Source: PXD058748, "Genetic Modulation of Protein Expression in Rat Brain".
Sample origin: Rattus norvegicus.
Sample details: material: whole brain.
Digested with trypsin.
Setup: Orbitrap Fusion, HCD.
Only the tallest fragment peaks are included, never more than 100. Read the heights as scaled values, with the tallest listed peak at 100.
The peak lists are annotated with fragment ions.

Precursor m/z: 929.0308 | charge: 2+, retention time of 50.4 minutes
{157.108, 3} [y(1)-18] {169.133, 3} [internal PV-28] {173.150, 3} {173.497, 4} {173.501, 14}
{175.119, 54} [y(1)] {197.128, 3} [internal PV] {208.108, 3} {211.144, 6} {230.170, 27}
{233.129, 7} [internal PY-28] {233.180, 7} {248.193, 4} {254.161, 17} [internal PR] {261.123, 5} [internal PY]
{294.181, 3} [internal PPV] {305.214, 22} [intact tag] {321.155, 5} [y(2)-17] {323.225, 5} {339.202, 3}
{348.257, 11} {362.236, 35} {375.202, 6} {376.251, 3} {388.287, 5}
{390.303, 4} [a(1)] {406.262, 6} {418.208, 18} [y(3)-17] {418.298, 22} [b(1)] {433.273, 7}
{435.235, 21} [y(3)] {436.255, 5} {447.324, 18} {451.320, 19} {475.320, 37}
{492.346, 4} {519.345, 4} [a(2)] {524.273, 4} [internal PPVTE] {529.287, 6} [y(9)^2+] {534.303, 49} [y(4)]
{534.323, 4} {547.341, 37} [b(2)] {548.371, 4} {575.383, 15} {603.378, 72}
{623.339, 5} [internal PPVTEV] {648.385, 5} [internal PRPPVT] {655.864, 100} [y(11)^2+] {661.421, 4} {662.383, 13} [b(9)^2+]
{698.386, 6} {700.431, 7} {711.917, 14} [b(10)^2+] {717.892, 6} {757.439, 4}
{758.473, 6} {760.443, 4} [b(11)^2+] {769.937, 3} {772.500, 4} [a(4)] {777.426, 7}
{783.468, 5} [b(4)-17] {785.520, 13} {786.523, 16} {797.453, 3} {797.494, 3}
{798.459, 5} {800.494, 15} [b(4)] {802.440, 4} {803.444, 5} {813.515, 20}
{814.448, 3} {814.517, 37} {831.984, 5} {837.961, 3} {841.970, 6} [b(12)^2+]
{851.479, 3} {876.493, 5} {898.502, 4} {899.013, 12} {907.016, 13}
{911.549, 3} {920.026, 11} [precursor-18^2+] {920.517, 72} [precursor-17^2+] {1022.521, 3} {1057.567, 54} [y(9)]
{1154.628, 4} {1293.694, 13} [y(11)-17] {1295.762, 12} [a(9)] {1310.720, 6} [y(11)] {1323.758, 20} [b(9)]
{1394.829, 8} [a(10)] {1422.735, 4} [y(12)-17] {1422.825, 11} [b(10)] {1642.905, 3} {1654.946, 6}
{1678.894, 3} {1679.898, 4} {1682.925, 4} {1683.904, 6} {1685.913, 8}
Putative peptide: (tmtpro)-LEPRPPVTEVPYR (secure)
Molecular formula: C79[13C]7H138N20[15N]2O23
Error: -0.6 ppm
Matched intensity: 54%
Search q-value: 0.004
Precursor neutral mass: 1856.047 Da
Residues the ladder does not order: P3-R4, P5-E9